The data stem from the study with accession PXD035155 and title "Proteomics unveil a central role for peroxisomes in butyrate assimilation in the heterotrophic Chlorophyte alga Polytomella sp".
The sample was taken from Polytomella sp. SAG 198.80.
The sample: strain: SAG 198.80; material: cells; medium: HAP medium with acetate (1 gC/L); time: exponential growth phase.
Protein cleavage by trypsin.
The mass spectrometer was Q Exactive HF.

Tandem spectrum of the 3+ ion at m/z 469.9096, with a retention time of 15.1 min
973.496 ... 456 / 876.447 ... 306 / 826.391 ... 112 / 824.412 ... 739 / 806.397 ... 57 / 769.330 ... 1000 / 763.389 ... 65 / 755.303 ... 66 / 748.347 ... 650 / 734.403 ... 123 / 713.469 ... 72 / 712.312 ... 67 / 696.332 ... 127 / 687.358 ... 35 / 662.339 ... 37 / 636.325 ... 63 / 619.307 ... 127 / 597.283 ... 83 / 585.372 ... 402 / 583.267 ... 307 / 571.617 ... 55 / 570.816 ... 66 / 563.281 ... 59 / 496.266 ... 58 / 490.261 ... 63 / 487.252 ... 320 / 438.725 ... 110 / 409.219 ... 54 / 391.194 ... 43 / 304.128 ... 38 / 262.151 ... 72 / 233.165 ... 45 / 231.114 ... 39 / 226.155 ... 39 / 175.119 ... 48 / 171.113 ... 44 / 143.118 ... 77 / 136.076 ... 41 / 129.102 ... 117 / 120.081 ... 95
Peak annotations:
ion	m/z
y6	748.347
y8	973.496
y8 2+	487.252
y7	876.447
y5	619.307
y7 2+	438.725
imm. F	120.081
y2	262.151
y4	490.261
y1	175.119
y3	391.194
b3-H2O	304.128
First choice: SSFLPKEEVESR (prob. 0.99)
Chemical formula: C61H98N16O22 | Theoretical neutral mass: 1406.7042 Da | Bond coverage: 8 of 11 | Cleavage: one end was not made by the enzyme